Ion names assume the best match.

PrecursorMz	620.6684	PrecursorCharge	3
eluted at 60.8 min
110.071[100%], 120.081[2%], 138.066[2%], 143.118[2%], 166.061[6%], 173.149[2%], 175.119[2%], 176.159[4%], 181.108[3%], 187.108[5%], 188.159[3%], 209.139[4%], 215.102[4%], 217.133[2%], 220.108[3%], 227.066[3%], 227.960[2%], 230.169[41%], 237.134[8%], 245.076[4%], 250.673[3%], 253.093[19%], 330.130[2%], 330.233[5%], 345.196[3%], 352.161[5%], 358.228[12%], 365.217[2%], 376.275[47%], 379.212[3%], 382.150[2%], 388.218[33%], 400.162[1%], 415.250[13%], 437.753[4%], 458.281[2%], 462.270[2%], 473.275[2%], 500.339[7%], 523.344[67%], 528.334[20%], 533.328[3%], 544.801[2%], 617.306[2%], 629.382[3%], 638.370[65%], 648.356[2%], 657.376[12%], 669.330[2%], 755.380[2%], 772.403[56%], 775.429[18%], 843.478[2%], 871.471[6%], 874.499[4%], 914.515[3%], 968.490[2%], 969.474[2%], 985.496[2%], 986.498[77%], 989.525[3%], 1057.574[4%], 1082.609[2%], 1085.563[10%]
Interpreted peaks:
| m/z | ion |
|---|---|
| 376.275 | y1 +K[TMT6plex] |
| 523.344 | y2 +F |
| 638.370 | y3 +D |
| 775.429 | y4 +H |
| 388.218 | y4^2+ |
| 874.499 | y5 +V |
| 437.753 | y5^2+ |
| 989.525 | y6 +D |
| 544.801 | y7^2+ +V |
| 358.228 | b1 +[TMT6plex]-Q |
| 415.250 | b2 +G |
| 528.334 | b3 +I |
| 657.376 | b4 +E |
| 772.403 | b5 +D |
| 871.471 | b6 +V |
| 986.498 | b7 +D |
| 1085.563 | b8 +V |
| 669.330 | b10^2+ +HD |
| 379.212 | y4-H2O^2+ |
| 755.380 | b5-NH3 |
| 968.490 | b7-H2O |
| 969.474 | b7-NH3 |
| 330.233 | a1 |
| 500.339 | a3 |
| 629.382 | a4 |
| 843.478 | a6 |
| 1057.574 | a8 |
| 187.108 | internal DV-CO |
| 209.139 | internal VH-CO |
| 215.102 | internal DV |
| 227.066 | internal ED-H2O |
| 237.134 | internal VH |
| 245.076 | internal ED |
| 253.093 | internal HD |
| 330.130 | internal DVD |
| 352.161 | internal DVH |
| 400.162 | internal HDF |
| 110.071 | imm. H |
| 120.081 | imm. F |
| 230.169 | cleaved tag |
Candidate: [TMT6plex]-QGIEDVDVHDFK[TMT6plex] - 99%
Modifications: a TMT 6/10/11-plex tag on the N-terminus and a TMT 6/10/11-plex tag on K12 | Formula: C77[13C]8H132N18[15N]2O26 | Calculated mass: 1858.9831 Da | Intensity explained: 92% | Bond coverage: 11 of 11 | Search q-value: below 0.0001 | From protein: Bleomycin hydrolase (Dmel\CG1440, X2JEJ0) | Organism: Drosophila melanogaster | Precursor neutral mass: 1858.983 Da | Residues the ladder does not order: none

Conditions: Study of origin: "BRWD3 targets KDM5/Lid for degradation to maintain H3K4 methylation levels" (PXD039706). Sample source (organism): Drosophila melanogaster. The digest was prepared with trypsin. Setup: Orbitrap Fusion, HCD.